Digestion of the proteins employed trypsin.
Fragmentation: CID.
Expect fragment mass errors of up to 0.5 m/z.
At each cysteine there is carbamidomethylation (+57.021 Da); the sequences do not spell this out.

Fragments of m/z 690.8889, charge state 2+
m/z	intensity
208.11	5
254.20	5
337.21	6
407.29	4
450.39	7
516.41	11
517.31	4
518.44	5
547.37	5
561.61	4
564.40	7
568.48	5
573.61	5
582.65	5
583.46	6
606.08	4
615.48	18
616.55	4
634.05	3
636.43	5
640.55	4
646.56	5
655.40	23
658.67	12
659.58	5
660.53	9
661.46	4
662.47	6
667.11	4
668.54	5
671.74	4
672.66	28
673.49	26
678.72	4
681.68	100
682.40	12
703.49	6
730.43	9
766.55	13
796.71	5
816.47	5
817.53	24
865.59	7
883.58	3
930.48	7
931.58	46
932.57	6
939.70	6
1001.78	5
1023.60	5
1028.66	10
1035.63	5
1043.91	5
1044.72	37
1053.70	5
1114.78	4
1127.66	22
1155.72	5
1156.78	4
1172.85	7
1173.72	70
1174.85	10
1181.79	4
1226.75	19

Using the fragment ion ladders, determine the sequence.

Precursor: m/z 690.8889; charge: 2+; neutral mass: 1379.763 Da.

y series | from C-terminus | start H2O + H+ (19.018):
y 254.20: +235.18 = an unresolved gap
y 516.41: +262.21 = a gap that could be D + F, or D + M(+15.99), or M + M, or V + Y
y 615.48: +99.07 = V
y 730.43: +114.95 = D
y 817.53: +87.10 = S
y 931.58: +114.05 = N
y 1044.72: +113.14 = L/I
y 1173.72: +129.00 = E
Subtract the last y ion from the whole peptide (MH+): 207.05 = an unresolved gap

From the N-terminus, the b series, with one proton (1.007) as its origin:
b 208.11: +207.10 = an unresolved gap
b 337.21: +129.10 = E
b 450.39: +113.18 = L/I
b 564.40: +114.01 = N
b 766.55: +202.15 = a gap that could be A + M, or D + S, or T + T
b 865.59: +99.04 = V
b 1028.66: +163.07 = Y
b 1127.66: +99.00 = V
b 1226.75: +99.09 = V
What remains between the final b ion and the whole peptide (MH+, less water)? 136.01 = an unresolved gap

Reading, N- to C-terminus: (207.10 Da)ELNSDVYVV(136.01 Da) (unresolved stretches are given as masses). Read L as L or I.

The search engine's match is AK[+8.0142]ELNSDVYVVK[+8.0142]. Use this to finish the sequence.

- AK[+8.0142]: calculated 207.146, observed 207.10
- K[+8.0142]: calculated 136.109, observed 136.01
Whole peptide: calculated 1379.763 Da, measured 1379.763.

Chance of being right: 0.99
Annotated peaks: [(254.20, "y2"), (516.41, "y4"), (615.48, "y5"), (730.43, "y6"), (817.53, "y7"), (931.58, "y8"), (1044.72, "y9"), (1173.72, "y10"), (655.40, "y11 2+"), (208.11, "b2"), (337.21, "b3"), (450.39, "b4"), (564.40, "b5"), (766.55, "b7"), (865.59, "b8"), (1028.66, "b9"), (1127.66, "b10"), (1226.75, "b11"), (1155.72, "y10-H2O"), (547.37, "b5-NH3"), (681.68, "precursor-H2O 2+"), (517.31, "y4 13C"), (616.55, "y5 13C"), (932.57, "y8 13C"), (1174.85, "y10 13C")]